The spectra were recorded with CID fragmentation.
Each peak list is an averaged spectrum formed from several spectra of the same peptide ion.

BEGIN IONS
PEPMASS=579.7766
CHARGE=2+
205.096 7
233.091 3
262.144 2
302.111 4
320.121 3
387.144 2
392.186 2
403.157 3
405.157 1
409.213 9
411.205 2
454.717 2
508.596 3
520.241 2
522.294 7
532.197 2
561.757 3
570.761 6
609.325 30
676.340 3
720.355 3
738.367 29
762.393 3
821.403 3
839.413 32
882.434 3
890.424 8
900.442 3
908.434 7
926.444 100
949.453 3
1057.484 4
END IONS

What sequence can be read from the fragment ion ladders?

Precursor record: m/z 579.7766 | charge 2+ | neutral mass 1157.539 Da.

Starting from water plus a proton (19.018), the y series reads from the C-terminus:
y2 262.144: +243.126 = a gap, perhaps D + K, or R + S
y3 409.213: +147.069 = F
y4 522.294: +113.081 = L/I
y5 609.325: +87.031 = S
y6 738.367: +129.042 = E
y7 839.413: +101.046 = T
y8 926.444: +87.031 = S
y9 1057.484: +131.040 = M
Whole peptide (MH+) minus the last y ion: 101.06 = T

b series | from N-terminus | start H+ (1.007):
b2 233.091: +232.084 = a gap, perhaps M + T
b3 320.121: +87.030 = S

Result: TMSTESLF<gap 243.126>, incomplete where a mass is shown. Mass does not tell L from I, so L stands for either.

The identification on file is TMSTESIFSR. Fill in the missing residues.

243.126 = SR (calculated 243.133)
Whole peptide: calculated 1157.539 Da, measured 1157.539.

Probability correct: 99%
Ions assigned: 205.096: a2 | 233.091: b2 | 262.144: y2 | 302.111: b3-18 | 320.121: b3 | 392.186: y3-17 | 403.157: b4-18 | 405.157: int(STES) | 409.213: y3 | 411.205: y7-18^2 | 454.717: y8-18^2 | 520.241: y9-18^2 | 522.294: y4 | 532.197: b5-18 | 570.761: parent-18^2 | 609.325: y5 | 720.355: y6-18 | 738.367: y6 | 821.403: y7-18 | 839.413: y7 | 908.434: y8-18 | 926.444: y8 | 1057.484: y9